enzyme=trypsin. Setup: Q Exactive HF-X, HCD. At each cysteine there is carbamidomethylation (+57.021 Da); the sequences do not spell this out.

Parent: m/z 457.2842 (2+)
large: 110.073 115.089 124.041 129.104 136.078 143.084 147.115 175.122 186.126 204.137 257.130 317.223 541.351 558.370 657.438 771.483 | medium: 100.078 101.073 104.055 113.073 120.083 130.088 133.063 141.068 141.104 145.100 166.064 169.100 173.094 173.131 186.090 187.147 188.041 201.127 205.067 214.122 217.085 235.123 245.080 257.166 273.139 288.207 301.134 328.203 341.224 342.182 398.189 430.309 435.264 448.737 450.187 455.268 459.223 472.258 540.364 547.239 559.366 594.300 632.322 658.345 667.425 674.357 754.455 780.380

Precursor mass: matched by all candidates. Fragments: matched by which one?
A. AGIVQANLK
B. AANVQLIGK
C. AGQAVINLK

B, peptide AANVQLIGK. Matching b and y ions: 2 for A, 8 for B and 2 for C.

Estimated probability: 99%
Peak identities:
ion	m/z
a(2)	115.089
b(2)	143.084
y(1)-H2O	129.104
y(2)	204.137
y(7)	771.483
y(5)	558.370
y(3)	317.223
y(1)	147.115
y(2)-H2O	186.126
b(3)	257.130
y(6)	657.438
y(4)	430.309
NVQL internal	455.268
imm Q	101.073
y(1)-NH3	130.088
NVQ internal	342.182
VQL internal	341.224
y(7)-NH3	754.455